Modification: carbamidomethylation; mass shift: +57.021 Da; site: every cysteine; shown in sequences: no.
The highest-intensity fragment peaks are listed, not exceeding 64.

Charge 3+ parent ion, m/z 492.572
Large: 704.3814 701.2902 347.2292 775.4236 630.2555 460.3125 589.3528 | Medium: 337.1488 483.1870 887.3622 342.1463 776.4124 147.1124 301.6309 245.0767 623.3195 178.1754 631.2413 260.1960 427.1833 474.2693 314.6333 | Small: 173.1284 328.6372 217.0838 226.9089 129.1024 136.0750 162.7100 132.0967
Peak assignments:
ion	m/z
y1-H2O+	129.1024
y1+	147.1124
DE-CO internal	217.0838
DE internal	245.0767
y2+	260.1960
b6-H2O++	342.1463
y3+	347.2292
y4+	460.3125
b4+	483.1870
y5+	589.3528
y11++	623.3195
b5+	630.2555
b6+	701.2902
y6+	704.3814
y7+	775.4236
b8+	887.3622
Suggested sequence: TEHDFAADEISLK
Match probability: 0.99
Could also be: none
Formula: C64H98N16O24
Theoretical neutral mass: 1474.6940 Da
Matched intensity: 75%
Bonds covered: 10 of 12
Species: Drosophila melanogaster
Observed mass: 1474.694 Da

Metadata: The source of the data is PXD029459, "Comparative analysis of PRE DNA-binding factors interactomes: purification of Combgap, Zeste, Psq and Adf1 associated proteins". Sample: Drosophila melanogaster. Conditions of this sample: strain: S2 cells; material: nuclear extract; extract: immunoprecipitation eluate. The peptides result from digestion with trypsin. The mass spectrometer was Orbitrap Fusion Lumos.